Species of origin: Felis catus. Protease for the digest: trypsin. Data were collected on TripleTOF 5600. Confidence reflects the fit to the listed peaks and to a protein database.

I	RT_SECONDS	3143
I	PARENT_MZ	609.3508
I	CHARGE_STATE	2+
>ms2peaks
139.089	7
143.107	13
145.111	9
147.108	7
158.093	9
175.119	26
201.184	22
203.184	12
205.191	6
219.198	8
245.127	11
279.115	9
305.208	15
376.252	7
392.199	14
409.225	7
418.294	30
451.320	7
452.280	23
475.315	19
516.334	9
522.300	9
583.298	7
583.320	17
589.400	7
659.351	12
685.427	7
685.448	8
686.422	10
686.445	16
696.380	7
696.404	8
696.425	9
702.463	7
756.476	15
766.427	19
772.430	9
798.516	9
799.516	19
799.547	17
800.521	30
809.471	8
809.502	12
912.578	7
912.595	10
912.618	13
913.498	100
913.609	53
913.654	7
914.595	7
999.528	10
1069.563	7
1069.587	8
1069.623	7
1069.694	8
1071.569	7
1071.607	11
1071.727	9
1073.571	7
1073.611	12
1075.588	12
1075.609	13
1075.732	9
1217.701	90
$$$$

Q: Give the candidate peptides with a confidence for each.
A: [+304.2054]-FMLLFSR [high]

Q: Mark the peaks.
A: 158.09 = y1-17 | 175.12 = y1 | 245.13 = y2-17 | 452.28 = b1 | 522.30 = y4 | 583.32 = b2 | 696.40 = b3 | 766.43 = y6 | 1217.70 = precursor

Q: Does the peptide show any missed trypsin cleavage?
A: No site was missed.